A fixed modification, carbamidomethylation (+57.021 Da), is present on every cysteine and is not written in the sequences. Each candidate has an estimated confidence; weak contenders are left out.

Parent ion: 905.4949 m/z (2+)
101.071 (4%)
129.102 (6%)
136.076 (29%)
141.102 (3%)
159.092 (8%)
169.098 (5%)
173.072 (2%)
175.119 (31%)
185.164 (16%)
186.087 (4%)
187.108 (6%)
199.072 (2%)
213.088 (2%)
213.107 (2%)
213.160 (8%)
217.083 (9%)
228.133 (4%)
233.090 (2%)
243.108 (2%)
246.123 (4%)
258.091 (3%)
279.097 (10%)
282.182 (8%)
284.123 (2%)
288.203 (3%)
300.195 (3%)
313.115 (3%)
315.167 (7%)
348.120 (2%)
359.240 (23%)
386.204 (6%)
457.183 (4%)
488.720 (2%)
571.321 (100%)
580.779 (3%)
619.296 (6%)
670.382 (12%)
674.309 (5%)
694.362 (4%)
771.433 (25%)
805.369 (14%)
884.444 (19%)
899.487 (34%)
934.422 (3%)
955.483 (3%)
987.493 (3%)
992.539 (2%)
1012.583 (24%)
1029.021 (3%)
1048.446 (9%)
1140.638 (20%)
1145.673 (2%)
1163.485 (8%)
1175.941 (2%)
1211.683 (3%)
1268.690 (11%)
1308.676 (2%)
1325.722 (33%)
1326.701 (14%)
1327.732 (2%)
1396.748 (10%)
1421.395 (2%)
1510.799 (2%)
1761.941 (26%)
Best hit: VSLNAGGAQLQTVPDAIR (0.99)
Formula: C77H132N24O26; Theoretical neutral mass: 1808.9745 Da; Mass error: +0.4 ppm; Share of listed intensity explained: 61%; Cleavages seen: 15 of 17; Protein's organism: Trypanosoma brucei
Interpreted peaks: {"Imm-Q": 101.071, "b2-H2O": 169.098, "y1": 175.119, "internal NA": 186.087, "b2": 187.108, "internal PD": 213.088, "internal LN": 228.133, "internal NAG": 243.108, "b3-H2O": 282.182, "internal PDA": 284.123, "y2": 288.203, "b3": 300.195, "internal SLN": 315.167, "y3": 359.240, "internal SLNA": 386.204, "y5": 571.321, "y6": 670.382, "y7": 771.433, "y8": 899.487, "y9": 1012.583, "y10": 1140.638, "y11": 1211.683, "y12": 1268.690, "y13-NH3": 1308.676, "y13": 1325.722, "y14": 1396.748, "y15": 1510.799}

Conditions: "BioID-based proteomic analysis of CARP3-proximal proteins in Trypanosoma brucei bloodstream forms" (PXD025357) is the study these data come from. Species: Trypanosoma brucei. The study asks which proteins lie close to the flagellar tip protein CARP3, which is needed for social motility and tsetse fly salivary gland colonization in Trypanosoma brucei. Sample conditions: material: cells; time: bloodstream form. The protein sample was treated with trypsin for digestion. The experiment used Q Exactive as its mass spectrometer. Fragment peaks have been charge-reduced to 1+ wherever their charge could be determined.